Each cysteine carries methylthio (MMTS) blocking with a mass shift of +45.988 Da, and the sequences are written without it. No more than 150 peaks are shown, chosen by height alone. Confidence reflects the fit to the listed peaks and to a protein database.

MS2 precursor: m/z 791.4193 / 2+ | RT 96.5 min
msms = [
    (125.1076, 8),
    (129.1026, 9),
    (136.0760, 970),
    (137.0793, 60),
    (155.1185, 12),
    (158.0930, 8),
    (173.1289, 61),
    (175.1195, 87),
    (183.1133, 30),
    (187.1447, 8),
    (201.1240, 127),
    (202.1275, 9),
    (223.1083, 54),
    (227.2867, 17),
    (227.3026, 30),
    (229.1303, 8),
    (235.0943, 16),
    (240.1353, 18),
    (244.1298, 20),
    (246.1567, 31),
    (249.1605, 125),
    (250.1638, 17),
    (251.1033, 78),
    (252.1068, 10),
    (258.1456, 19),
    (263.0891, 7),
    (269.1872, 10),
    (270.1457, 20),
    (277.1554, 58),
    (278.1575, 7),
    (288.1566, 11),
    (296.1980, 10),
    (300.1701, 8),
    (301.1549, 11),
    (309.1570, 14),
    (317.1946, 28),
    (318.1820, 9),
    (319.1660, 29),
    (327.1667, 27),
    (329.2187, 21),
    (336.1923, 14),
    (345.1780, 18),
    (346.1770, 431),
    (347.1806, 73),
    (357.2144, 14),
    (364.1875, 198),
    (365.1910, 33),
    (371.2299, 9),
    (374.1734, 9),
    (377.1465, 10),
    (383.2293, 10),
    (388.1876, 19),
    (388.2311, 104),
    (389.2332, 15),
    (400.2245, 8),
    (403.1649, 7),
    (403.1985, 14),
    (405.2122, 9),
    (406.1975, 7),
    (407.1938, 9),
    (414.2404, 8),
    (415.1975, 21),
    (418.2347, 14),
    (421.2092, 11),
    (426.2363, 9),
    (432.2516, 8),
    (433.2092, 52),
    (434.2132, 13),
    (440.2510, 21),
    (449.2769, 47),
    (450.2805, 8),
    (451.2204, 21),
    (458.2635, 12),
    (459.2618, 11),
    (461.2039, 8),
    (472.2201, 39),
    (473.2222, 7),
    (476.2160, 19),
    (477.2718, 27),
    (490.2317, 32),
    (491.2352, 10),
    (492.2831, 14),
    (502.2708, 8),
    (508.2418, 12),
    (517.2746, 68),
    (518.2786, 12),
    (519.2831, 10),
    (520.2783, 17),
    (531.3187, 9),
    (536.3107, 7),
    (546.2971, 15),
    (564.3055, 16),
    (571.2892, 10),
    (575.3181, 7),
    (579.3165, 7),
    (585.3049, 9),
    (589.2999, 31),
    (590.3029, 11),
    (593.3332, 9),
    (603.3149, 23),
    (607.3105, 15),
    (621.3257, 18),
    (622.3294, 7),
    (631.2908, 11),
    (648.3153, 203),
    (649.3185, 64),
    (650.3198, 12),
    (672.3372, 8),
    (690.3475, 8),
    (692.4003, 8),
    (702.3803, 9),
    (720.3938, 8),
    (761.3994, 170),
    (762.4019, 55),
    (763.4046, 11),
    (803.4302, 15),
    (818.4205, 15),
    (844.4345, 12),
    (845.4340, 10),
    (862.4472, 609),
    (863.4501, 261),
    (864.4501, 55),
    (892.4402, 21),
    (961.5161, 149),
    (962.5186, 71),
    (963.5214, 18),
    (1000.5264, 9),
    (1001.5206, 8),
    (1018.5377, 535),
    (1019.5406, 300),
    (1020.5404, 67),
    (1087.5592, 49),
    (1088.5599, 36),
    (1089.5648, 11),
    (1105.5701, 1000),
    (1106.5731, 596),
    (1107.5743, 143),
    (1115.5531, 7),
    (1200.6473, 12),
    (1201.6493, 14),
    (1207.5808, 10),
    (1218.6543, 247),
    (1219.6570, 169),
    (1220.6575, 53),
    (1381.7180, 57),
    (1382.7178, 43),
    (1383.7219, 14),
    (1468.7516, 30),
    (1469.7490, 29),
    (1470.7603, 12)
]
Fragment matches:
175.1195: y1
246.1567: y2
317.1946: y3
388.2311: y4
517.2746: y5
648.3153: y6
761.3994: y7
862.4472: y8
961.5161: y9
1018.5377: y10
1105.5701: y11
1218.6543: y12
1381.7180: y13
1468.7516: y14
201.1240: b2
364.1875: b3
477.2718: b4
564.3055: b5
621.3257: b6
720.3938: b7
158.0930: y1-NH3
229.1303: y2-NH3
300.1701: y3-NH3
631.2908: y6-NH3
844.4345: y8-H2O
1000.5264: y10-H2O
1087.5592: y11-H2O
1200.6473: y12-H2O
183.1133: b2-H2O
346.1770: b3-H2O
546.2971: b5-H2O
603.3149: b6-H2O
702.3803: b7-H2O
803.4302: b8-H2O
173.1289: a2
336.1923: a3
449.2769: a4
536.3107: a5
593.3332: a6
692.4003: a7
223.1083: SY-CO internal
240.1353: LSG-H2O internal
244.1298: SGV internal
249.1605: YL-CO internal
251.1033: SY internal
258.1456: LSG internal
277.1554: YL internal
345.1780: SGVT internal
357.2144: LSGV internal
371.2299: GVTI internal
374.1734: IME internal
403.1649: MEAA internal
421.2092: YLSG internal
451.2204: SYLS internal
136.0760: imm. Y
137.0793: imm. Y M+1
202.1275: b2 M+1
250.1638: YL-CO internal M+1
252.1068: SY internal M+1
278.1575: YL internal M+1
347.1806: b3-H2O M+1
365.1910: b3 M+1
389.2332: y4 M+1
450.2805: a4 M+1
518.2786: y5 M+1
622.3294: b6 M+1
649.3185: y6 M+1
650.3198: y6 M+2
762.4019: y7 M+1
763.4046: y7 M+2
845.4340: y8-H2O M+1
863.4501: y8 M+1
864.4501: y8 M+2
962.5186: y9 M+1
963.5214: y9 M+2
1019.5406: y10 M+1
1020.5404: y10 M+2
1088.5599: y11-H2O M+1
1089.5648: y11-H2O M+2
1106.5731: y11 M+1
1107.5743: y11 M+2
1201.6493: y12-H2O M+1
1219.6570: y12 M+1
1220.6575: y12 M+2
1382.7178: y13 M+1
1383.7219: y13 M+2
1469.7490: y14 M+1
1470.7603: y14 M+2
Call: LSYLSGVTIMEAAAR, 0.99
PTMs: none
Elemental formula: C69H116N18O22S
Calculated monoisotopic mass: 1580.8232 Da
Precursor mass error: +0.5 ppm
Share of listed intensity explained: 90%
Residues the ladder does not order: none

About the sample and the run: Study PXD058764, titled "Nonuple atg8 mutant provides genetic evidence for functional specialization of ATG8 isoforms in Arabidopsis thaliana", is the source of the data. Species: Arabidopsis thaliana. Sample conditions: strain: Col-0; material: seedlings, 7-day-old; extract: streptavidin pull-down of biotinylated proteins, on-bead trypsin digest. The digestion used trypsin. Measured on Orbitrap Exploris 480 (HCD).